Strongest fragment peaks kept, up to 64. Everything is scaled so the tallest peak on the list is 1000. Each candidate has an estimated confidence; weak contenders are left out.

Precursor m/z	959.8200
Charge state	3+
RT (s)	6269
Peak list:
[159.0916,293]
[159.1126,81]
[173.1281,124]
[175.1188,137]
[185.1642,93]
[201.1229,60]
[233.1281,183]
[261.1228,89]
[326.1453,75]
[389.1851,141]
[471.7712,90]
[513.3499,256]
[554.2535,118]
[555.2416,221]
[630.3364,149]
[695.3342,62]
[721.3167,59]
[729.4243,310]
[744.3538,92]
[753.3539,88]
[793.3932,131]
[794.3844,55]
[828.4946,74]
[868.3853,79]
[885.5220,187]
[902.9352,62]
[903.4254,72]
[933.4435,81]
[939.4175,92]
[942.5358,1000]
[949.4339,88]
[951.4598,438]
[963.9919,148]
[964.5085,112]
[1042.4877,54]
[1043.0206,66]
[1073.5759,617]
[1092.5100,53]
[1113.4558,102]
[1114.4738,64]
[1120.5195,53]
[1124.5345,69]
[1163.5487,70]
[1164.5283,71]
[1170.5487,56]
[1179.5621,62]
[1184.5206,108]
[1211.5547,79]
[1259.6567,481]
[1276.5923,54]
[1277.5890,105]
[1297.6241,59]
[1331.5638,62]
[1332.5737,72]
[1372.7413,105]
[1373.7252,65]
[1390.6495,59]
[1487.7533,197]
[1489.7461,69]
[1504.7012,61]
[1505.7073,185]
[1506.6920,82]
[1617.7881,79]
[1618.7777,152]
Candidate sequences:
  KLMEQYGTPN(deam)NIDIWMGGVSEPLKR | 0.75
  KLMEQYGTPNN(deam)IDIWMGGVSEPLKR | 0.15
The fragments leave the site open.
Protein: Myeloperoxidase (MPO, P05164)
Location: 629-653
Labelled peaks, taking the likeliest candidate:
immonium W	159.0916
y1	175.1188
y9^2	471.7712
y4	513.3499
int. PN(deam)NID	555.2416
b5	630.3364
y6	729.4243
b13-H2O^2	744.3538
b13^2	753.3539
b6	793.3932
y7	828.4946
y8	885.5220
b15^2	902.9352
b8-H2O	933.4435
y9	942.5358
b8	951.4598
y17^2	963.9919
y19^2	1043.0206
y10	1073.5759
b10	1163.5487
y11	1259.6567
b11	1277.5890
y12	1372.7413
b12	1390.6495
y13	1487.7533
b13	1505.7073
b14	1618.7777

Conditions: Origin (species): Homo sapiens. Recorded for this sample: material: monocyte culture supernatant (secretome); method: SDS-PAGE in-gel digest, nanoLC-MS/MS Q Exactive HCD, label-free. Digestion enzyme: trypsin. Method used for fragmentation: HCD.